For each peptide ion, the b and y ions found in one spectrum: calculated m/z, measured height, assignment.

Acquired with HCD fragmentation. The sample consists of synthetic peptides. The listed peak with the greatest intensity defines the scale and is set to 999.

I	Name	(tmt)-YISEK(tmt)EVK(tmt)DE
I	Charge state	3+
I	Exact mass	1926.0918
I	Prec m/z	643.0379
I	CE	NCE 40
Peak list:
148.060 <80> (y(1)); 393.234 <999> (b(1)); 506.318 <410> (b(2)); 540.329 <120> (b(5)++); 593.350 <190> (b(3))
603.361 <340> (y(6)++); 604.850 <410> (b(6)++); 620.345 <380> (y(3)); 654.384 <150> (b(7)++); 667.882 <90> (y(7)++)
711.398 <350> (y(8)++); 719.414 <320> (y(4)); 722.392 <200> (b(4)); 767.940 <370> (y(9)++); 848.456 <220> (y(5))
1208.693 <40> (b(6))

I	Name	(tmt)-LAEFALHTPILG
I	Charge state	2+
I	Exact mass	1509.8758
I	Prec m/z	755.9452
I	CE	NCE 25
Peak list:
302.207 <20> (y(3)); 343.254 <50> (b(1)); 399.260 <649> (y(4)); 414.291 <10> (b(2)); 500.308 <150> (y(5))
506.295 <240> (b(7)++); 543.334 <60> (b(3)); 556.819 <999> (b(8)++); 605.345 <70> (b(9)++); 637.367 <40> (y(6))
661.887 <759> (b(10)++); 690.402 <10> (b(4)); 718.429 <819> (b(11)++); 761.440 <80> (b(5)); 874.524 <220> (b(6))
1011.582 <190> (b(7)); 1112.630 <450> (b(8))

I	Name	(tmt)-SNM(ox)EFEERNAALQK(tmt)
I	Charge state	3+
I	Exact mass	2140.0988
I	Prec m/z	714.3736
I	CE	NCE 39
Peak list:
252.671 <10> (y(2)++); 309.213 <30> (y(3)++); 317.202 <300> (b(1)); 376.276 <729> (y(1)); 431.245 <210> (b(2))
504.334 <490> (y(2)); 515.322 <430> (y(7)++); 578.281 <40> (b(3)); 579.843 <999> (y(8)++); 617.418 <390> (y(3))
634.793 <30> (b(8)++); 688.456 <320> (y(4)); 707.323 <100> (b(4)); 717.899 <320> (y(10)++); 727.333 <10> (b(10)++)
759.493 <180> (y(5)); 762.851 <10> (b(11)++); 782.420 <120> (y(11)++); 819.393 <10> (b(12)++); 854.392 <50> (b(5))
873.536 <170> (y(6)); 983.434 <50> (b(6)); 1112.477 <10> (b(7))

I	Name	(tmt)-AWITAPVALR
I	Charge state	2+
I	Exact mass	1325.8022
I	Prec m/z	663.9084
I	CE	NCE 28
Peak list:
175.119 <759> (y(1)); 288.203 <30> (y(2)); 301.207 <999> (b(1)); 359.240 <40> (y(3)); 487.287 <559> (b(2))
555.361 <190> (y(5)); 600.371 <460> (b(3)); 626.398 <180> (y(6)); 701.418 <210> (b(4)); 727.446 <480> (y(7))
772.456 <390> (b(5)); 840.530 <290> (y(8)); 968.577 <100> (b(7)); 1026.609 <390> (y(9)); 1039.614 <160> (b(8))
1152.698 <110> (b(9))

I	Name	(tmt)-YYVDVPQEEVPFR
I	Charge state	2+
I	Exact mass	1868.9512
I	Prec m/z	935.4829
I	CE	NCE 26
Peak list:
175.119 <90> (y(1)); 393.234 <390> (b(1)); 419.240 <200> (y(3)); 518.309 <310> (y(4)); 556.297 <240> (b(2))
647.351 <130> (y(5)); 655.365 <220> (b(3)); 770.392 <999> (b(4)); 776.394 <20> (y(6)); 869.461 <559> (b(5))
904.452 <180> (y(7)); 1001.505 <549> (y(8)); 1094.572 <30> (b(7)); 1100.573 <699> (y(9)); 1215.600 <210> (y(10))
1223.615 <70> (b(8)); 1314.669 <140> (y(11)); 1352.657 <180> (b(9)); 1451.726 <120> (b(10)); 1477.732 <250> (y(12))
1695.847 <20> (b(12))

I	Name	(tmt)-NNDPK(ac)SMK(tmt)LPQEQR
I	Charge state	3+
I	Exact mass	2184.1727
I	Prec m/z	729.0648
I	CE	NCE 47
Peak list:
175.119 <410> (y(1)); 303.178 <509> (y(2)); 344.213 <300> (b(1)); 432.220 <30> (y(3)); 458.256 <290> (b(2))
560.279 <30> (y(4)); 564.340 <10> (y(7)++); 573.283 <999> (b(3)); 657.331 <310> (y(5)); 670.336 <40> (b(4))
673.377 <20> (y(9)++); 708.389 <40> (b(8)++); 770.416 <80> (y(6)); 806.956 <40> (y(11)++); 813.458 <10> (b(10)++)
840.441 <40> (b(5)); 927.473 <30> (b(6)); 1058.514 <30> (b(7)); 1127.673 <10> (y(7)); 1345.746 <30> (y(9))

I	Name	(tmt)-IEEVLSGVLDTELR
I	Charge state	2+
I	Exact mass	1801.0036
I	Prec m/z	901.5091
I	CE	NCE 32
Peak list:
175.119 <290> (y(1)); 288.203 <549> (y(2)); 343.254 <400> (b(1)); 417.246 <30> (y(3)); 472.297 <320> (b(2))
518.293 <999> (y(4)); 601.339 <450> (b(3)); 633.320 <80> (y(5)); 700.408 <440> (b(4)); 746.404 <80> (y(6))
813.492 <390> (b(5)); 845.473 <40> (y(7)); 900.524 <200> (b(6)); 902.494 <180> (y(8)); 957.545 <160> (b(7))
989.526 <300> (y(9)); 1056.614 <270> (b(8)); 1102.610 <290> (y(10)); 1169.698 <120> (b(9)); 1201.679 <190> (y(11))
1284.725 <460> (b(10)); 1330.721 <180> (y(12)); 1385.773 <40> (b(11)); 1459.764 <330> (y(13)); 1514.815 <140> (b(12))
1627.899 <70> (b(13))

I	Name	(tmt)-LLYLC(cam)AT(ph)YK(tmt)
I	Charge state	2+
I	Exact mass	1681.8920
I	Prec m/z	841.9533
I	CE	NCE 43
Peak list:
343.254 <999> (b(1)); 376.276 <380> (y(1)); 456.338 <789> (b(2)); 539.339 <260> (y(2)); 619.402 <559> (b(3))
732.486 <200> (b(4)); 892.516 <100> (b(5)); 963.553 <40> (b(6))

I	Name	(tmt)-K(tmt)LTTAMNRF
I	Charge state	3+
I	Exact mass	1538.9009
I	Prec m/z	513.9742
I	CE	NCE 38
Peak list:
166.086 <529> (y(1)); 294.218 <559> (b(1)++); 322.187 <60> (y(2)); 350.760 <240> (b(2)++); 401.284 <460> (b(3)++)
451.807 <549> (b(4)++); 487.326 <999> (b(5)++); 552.846 <480> (b(6)++); 567.271 <110> (y(4)); 587.428 <110> (b(1))
609.868 <480> (b(7)++); 638.308 <120> (y(5)); 687.918 <120> (b(8)++); 739.356 <270> (y(6)); 840.403 <250> (y(7))
953.487 <220> (y(8)); 973.645 <50> (b(5))